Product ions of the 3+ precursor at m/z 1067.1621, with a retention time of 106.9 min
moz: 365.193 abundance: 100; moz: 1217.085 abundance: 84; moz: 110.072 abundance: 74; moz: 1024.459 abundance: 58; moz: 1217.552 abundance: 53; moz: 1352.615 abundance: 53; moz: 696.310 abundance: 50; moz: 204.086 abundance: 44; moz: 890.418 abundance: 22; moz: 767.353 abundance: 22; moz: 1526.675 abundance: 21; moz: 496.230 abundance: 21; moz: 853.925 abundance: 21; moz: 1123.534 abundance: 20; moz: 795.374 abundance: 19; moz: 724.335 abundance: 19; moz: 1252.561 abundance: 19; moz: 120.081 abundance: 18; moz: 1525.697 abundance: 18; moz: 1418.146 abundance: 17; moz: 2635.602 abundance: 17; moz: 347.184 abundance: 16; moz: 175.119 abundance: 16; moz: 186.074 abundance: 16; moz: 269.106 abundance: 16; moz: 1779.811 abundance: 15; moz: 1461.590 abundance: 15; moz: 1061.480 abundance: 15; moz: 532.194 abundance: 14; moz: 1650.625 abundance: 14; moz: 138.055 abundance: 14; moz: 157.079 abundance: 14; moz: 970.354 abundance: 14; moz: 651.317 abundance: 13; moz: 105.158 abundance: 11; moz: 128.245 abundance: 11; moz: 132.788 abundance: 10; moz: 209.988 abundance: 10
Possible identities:
- NLHMAEAPADLEQPTSSFHVGTC[+57.0215]FANAQR (good)
Mods: carbamidomethylation on C23
Chemical formula: C136H207N41O45S2
Theoretical neutral mass: 3198.4611 Da
Mass error: +1.0 ppm
Species: Homo sapiens
Neutral mass: 3198.464 Da
Peak assignments: b3 (365.193), y22²⁺ (1217.085), Imm-H (110.072), y9 (1024.459), y25²⁺ (1352.615), b6 (696.310), y16²⁺ (890.418), b7 (767.353), b4 (496.230), y10 (1123.534), y23²⁺ (1252.561), Imm-F (120.081), y26²⁺ (1418.146), b3-H2O (347.184), y1 (175.119), int HM (269.106), y16 (1779.811), p-NH3³⁺ (1061.480)

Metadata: In terms of species, the sample is from Homo sapiens. Sample conditions: material: tumor tissue; clinical group: adamantinomatous craniopharyngioma. The protease here was trypsin. Peptides were fragmented with HCD and the spectra were recorded on Q Exactive Plus.